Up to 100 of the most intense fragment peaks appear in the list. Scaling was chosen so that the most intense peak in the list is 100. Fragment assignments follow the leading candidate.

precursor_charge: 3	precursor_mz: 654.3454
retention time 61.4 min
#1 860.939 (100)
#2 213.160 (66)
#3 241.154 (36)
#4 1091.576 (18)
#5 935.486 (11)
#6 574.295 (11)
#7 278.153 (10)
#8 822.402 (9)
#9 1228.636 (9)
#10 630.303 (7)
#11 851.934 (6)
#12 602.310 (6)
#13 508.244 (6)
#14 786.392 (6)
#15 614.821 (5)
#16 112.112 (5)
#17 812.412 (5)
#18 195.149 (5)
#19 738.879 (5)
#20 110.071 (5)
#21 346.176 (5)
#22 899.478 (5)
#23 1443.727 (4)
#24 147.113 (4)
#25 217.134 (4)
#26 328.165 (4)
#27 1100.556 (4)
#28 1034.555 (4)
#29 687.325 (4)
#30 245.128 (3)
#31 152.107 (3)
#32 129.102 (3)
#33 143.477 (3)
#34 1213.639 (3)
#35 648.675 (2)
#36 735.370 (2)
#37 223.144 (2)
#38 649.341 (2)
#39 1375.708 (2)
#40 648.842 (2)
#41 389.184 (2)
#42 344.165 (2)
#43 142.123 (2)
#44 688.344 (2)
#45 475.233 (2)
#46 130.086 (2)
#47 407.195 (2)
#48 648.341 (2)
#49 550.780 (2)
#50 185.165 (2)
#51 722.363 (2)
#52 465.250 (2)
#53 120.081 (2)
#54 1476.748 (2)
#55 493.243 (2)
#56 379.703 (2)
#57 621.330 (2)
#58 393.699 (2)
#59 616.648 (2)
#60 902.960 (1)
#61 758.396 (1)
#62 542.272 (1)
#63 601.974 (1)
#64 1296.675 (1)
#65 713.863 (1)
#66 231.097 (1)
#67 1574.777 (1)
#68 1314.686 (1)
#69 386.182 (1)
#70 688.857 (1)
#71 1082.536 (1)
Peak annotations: y15++ 860.94; a2+ 213.16; b2+ 241.15; y10+ 1091.58; y8+ 935.49; y15+++ 574.30; y2+ 278.15; y7+ 822.40; y11+ 1228.64; int PFTFH 630.30; y15-H2O++ 851.93; y4+ 508.24; y11++ 614.82; a1+ 112.11; y14++ 812.41; y13++ 738.88; H immonium 110.07; int TPF 346.18; y1+ 147.11; int PF-CO 217.13; int TPF-H2O 328.17; y9+ 1034.56; int PFTFHG 687.33; int PF 245.13; y1-H2O+ 129.10; prec-NH3+++ 648.68; y6+ 735.37; b2-H2O+ 223.14; y12+ 1375.71; y3-H2O+ 389.18; y1-NH3+ 130.09; y3+ 407.20; prec-H2O+++ 648.34; F immonium 120.08; y13+ 1476.75; int PFTF 493.24; y5+ 621.33; int TE 231.10; int TFH 386.18
Best candidate: (+26.02)-ITPFTFHGVISNITEMK (high, 85%)
PTMs: an acetaldehyde adduct on the N-terminus | Monoisotopic mass: 1960.0128 Da | Precursor mass error: +0.8 ppm | Matched intensity: 83% | Backbone bonds with an ion: 15 of 16 | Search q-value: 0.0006 | Protein's organism: Caenorhabditis elegans | Measured neutral mass: 1960.014 Da | Residues whose order the peaks leave open: I1-T2

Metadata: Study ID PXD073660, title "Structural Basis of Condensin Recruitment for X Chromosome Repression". The material is from Caenorhabditis elegans. Conditions of this sample: treatment: BS3 cross-linking; dose: 0.5 mM BS3; extract: in-gel trypsin digest of cross-linked bands. Proteins were cut into peptides with trypsin. The spectra were recorded on Orbitrap Ascend.